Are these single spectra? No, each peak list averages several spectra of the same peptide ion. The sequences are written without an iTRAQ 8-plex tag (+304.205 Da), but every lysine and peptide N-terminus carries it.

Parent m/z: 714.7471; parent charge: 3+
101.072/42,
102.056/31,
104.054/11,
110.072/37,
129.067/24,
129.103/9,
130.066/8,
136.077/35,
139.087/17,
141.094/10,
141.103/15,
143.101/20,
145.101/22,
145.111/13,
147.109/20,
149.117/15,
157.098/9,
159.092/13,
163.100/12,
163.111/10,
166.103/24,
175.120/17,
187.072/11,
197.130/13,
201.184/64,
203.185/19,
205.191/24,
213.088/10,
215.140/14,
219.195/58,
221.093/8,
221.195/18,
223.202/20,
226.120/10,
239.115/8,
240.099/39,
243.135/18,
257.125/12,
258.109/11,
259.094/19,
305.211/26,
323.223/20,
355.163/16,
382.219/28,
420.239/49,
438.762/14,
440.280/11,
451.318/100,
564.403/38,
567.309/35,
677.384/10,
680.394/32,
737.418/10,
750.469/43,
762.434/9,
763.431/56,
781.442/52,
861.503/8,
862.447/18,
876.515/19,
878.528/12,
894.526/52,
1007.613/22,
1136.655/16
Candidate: DFLTLLEQQGELK, 99%
Formula: C83[13C]14H160N22[15N]2O29 | Share of listed intensity explained: 43% | Bond coverage: 11 of 12 | Protein: 3-octaprenyl-4-hydroxybenzoate carboxy-lyase (ubiD, P0AAB4) | Residues whose order the peaks leave open: G10-E11
Peaks accounted for: 101.072 is immonium Q, 102.056 is immonium E, 305.211 is intact tag, 420.239 is b1, 451.318 is y1, 564.403 is y2, 567.309 is b2, 680.394 is b3, 750.469 is y4, 763.431 is b4-H2O, 781.442 is b4, 861.503 is y5-NH3, 876.515 is b5-H2O, 878.528 is y5, 894.526 is b5, 1007.613 is b6, 1136.655 is b7

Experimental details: Sample from Escherichia coli. Method used for fragmentation: HCD.